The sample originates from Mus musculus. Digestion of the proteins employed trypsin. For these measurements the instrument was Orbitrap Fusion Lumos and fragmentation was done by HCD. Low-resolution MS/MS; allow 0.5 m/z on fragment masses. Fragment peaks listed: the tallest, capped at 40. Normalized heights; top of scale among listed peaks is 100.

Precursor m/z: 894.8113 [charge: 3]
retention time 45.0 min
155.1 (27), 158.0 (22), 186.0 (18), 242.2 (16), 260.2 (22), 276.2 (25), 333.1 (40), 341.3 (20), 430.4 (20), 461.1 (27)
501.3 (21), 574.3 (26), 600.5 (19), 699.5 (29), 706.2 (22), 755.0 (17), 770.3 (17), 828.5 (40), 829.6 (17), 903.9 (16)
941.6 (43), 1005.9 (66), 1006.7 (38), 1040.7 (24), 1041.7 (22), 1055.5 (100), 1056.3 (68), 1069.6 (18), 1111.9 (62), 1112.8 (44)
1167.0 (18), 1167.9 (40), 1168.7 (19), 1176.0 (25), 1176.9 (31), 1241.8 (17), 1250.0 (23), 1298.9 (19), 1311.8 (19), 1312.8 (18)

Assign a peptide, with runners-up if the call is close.
NAM(ox)QIVGFLDHEAEAVLEVVAAVLK, 99%

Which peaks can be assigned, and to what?
260.2 is y2 +LK; 430.4 is y4 +AV; 501.3 is y5 +A; 600.5 is y6 +V; 699.5 is y7 +V; 828.5 is y8 +E; 941.6 is y9 +L; 1040.7 is y10 +V; 1311.8 is y13 +AEA; 903.9 is y17++; 1005.9 is y19++ +GF; 1055.5 is y20++ +V; 1176.0 is y22++ +QI; 186.0 is b2 +NA; 333.1 is b3 +M(ox); 461.1 is b4 +Q; 574.3 is b5 +I; 242.2 is y2-H2O; 341.3 is y3-H2O; 1111.9 is y21++ or y11; 829.6 is y8 M+1; 1312.8 is y13 M+1

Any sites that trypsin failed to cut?
None were missed.